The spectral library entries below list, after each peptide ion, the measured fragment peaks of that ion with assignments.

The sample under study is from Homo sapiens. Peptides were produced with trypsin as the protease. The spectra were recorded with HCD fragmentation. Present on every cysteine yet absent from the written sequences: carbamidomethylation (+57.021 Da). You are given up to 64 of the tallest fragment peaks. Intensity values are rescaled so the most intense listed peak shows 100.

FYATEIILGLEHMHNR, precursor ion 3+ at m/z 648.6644
119.050(3)
120.081(60) = imm(F)
136.076(72) = imm(Y)
140.070(1)
155.081(7) = AT-H2O internal
173.092(3) = AT internal
175.119(3) = y1
182.651(1)
199.181(3) = II-CO internal
207.113(7)
213.086(2) = TE-H2O internal
215.139(2) = EI-CO internal
227.175(3) = II internal
231.097(11) = TE internal
243.134(4) = EI internal
256.131(1)
282.525(2)
283.144(100) = a2
284.119(11)
284.151(11)
284.195(1) = ILG internal
289.161(7) = y2
302.135(7) = ATE internal
307.648(1)
308.573(2)
311.139(28) = b2
338.207(2) = EII-H2O internal
344.182(8) = TEI internal
356.217(3) = EII internal
382.176(3) = b3
387.223(3)
397.209(6)
403.179(2) = y6-H2O 2+
415.218(10) = ATEI internal
426.221(14) = y3
434.827(2)
457.265(2) = TEII internal
465.211(2) = b4-H2O
497.234(10) = y8 2+
500.306(2)
510.291(3)
528.304(7)
553.779(13) = y9 2+
557.258(14) = y4
610.323(9) = y10 2+
666.863(7) = y11 2+
667.374(2)
694.321(26) = y5
723.370(2)
731.898(2)
781.909(9) = y13 2+
808.425(6) = y14-H2O 2+
817.422(17) = y14 2+
823.367(15) = y6
825.360(3)
898.963(2) = y15 2+
936.447(10) = y7
938.423(2)
976.437(2) = y8-NH3
977.447(2) = y8-NH3 isotope
993.465(53) = y8
1106.554(29) = y9
1219.640(16) = y10
1220.624(7)
How sure: very strong, 99%

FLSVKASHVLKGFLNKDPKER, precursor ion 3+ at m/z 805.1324
120.081(18) = imm(F)
129.103(23)
136.076(5)
147.113(4)
175.119(15) = y1
233.165(29) = a2
260.198(11)
261.160(21) = b2
330.181(13) = b3-H2O
348.192(9) = b3
429.250(8) = b4-H2O
485.281(3) = b9 2+
523.302(3)
529.310(100) = y4
602.328(5) = y10 2+
604.341(3)
605.870(3) = b11 2+
606.370(3) = b11 2+ isotope
634.379(4) = b12 2+
644.338(11) = y5
656.374(8)
666.379(10) = y11 2+
689.407(5) = y18 3+
689.735(8) = y18 3+ isotope
712.739(4)
718.409(27) = y19 3+
719.424(9)
721.424(4)
722.913(5) = y12 2+
723.423(3)
756.108(8) = y20 3+
764.461(12) = b14 2+
764.975(7)
769.436(3)
772.445(9) = y6
793.450(4)
799.127(5) = precursor-H2O 3+
799.461(21) = precursor-NH3 3+
799.793(37) = precursor-NH3 3+ isotope
806.876(11)
840.982(4) = y14 2+
870.480(3) = b8
884.502(11) = y15 2+
885.516(10) = b16 2+
886.490(15) = y7
920.019(25) = y16 2+
934.033(11) = b17-H2O 2+
943.038(41) = b17 2+
944.563(3)
969.560(5) = b9
984.066(19) = y17 2+
984.565(26) = y17 2+ isotope
999.558(8) = y8
1010.454(3)
1034.586(3)
1077.117(26) = y19 2+
1078.111(27)
1082.639(10) = b10
1120.639(4)
1146.646(4) = y9
1203.667(17) = y10
1204.654(9)
1352.551(9)
1550.245(3)
How sure: very strong, 99%

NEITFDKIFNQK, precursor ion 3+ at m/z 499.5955
114.391(6)
120.081(29) = imm(F)
129.103(92) = y1-H2O
130.086(14) = y1-NH3
147.113(30) = y1
157.061(26)
172.695(12)
175.706(9)
181.060(14)
182.766(8)
185.056(11)
187.143(22) = IT-CO internal
197.129(10) = IT-H2O internal
202.807(11)
203.067(13)
215.138(19) = IT internal
216.098(82) = a2
221.128(92) = TF-CO internal
226.082(62) = b2-H2O
226.118(16)
244.093(51) = b2
249.123(19) = TF internal
252.134(13)
258.145(21) = y2-NH3
262.118(13) = FN internal
282.044(11)
295.128(24)
323.123(28)
350.849(20)
364.149(16) = TFD internal
380.008(16)
389.213(24) = y3
395.189(18)
432.885(23)
446.746(25) = y7 2+
477.242(55)
497.749(49)
520.281(82) = y8 2+
534.234(16)
534.773(19)
536.280(100) = y4
570.278(18)
570.805(78) = y9 2+
571.307(79) = y9 2+ isotope
576.308(25)
627.333(17)
649.365(74) = y5
777.455(19) = y6
892.484(42) = y7
How sure: very strong, 99%